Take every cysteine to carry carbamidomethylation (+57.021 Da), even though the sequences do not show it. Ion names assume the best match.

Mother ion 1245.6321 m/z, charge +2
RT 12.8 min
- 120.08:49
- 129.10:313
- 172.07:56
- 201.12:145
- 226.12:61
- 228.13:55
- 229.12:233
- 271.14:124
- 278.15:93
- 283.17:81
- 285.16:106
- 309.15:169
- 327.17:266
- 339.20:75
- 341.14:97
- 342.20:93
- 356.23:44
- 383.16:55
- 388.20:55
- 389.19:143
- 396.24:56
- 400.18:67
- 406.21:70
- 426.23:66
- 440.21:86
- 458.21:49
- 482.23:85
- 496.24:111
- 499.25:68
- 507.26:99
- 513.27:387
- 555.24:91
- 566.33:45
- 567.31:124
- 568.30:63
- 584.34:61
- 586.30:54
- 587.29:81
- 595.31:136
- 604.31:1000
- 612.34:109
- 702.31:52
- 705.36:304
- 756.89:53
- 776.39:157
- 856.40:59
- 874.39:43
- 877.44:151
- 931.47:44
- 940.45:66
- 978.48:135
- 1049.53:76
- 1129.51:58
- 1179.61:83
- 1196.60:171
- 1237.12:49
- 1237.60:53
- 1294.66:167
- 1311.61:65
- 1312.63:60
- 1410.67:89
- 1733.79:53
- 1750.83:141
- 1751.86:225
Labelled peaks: y2 = 278.15, y3 = 406.21, y4 = 507.26, y5 = 604.31, y6 = 705.36, y7 = 776.39, y8 = 877.44, y9 = 978.48, y10 = 1049.53, y11 = 1196.60, y12 = 1311.61, y13 = 1410.67, y16 = 1750.83, b2 = 229.12, b3 = 342.20, b5 = 513.27, b6 = 612.34, b12 = 1294.66, b14^2 = 756.89, y1-H2O = 129.10, y3-H2O = 388.20, y3-NH3 = 389.19, y5-H2O = 586.30, y5-NH3 = 587.29, y16-NH3 = 1733.79, y22-NH3^2 = 1179.61, b5-NH3 = 496.24, b6-NH3 = 595.31, a2 = 201.12, a6 = 584.34, precursor-NH3^2 = 1237.12, internal NG = 172.07, internal PQ = 226.12, internal LN = 228.13, internal NGV = 271.14, internal LNG = 285.16, internal PTQ-H2O = 309.15, internal PTQ = 327.17, internal PQD = 341.14, internal PQDV = 440.21, internal PTQM = 458.21, internal PQDVDF = 702.31, imm F = 120.08
Peptide matches:
1. DLLNGVKPQDVDFATTATPTQMK - very strong
PTMs: none | Chemical formula: C108H176N28O37S | Precursor error: +1.0 ppm | Intensity explained: 80% | Bond coverage: 17 of 22 | Measured neutral mass: 2489.250 Da

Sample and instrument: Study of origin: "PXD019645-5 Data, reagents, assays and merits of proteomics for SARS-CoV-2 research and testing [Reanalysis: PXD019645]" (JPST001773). Protease for the digest: trypsin. Data acquired on Orbitrap Fusion Lumos.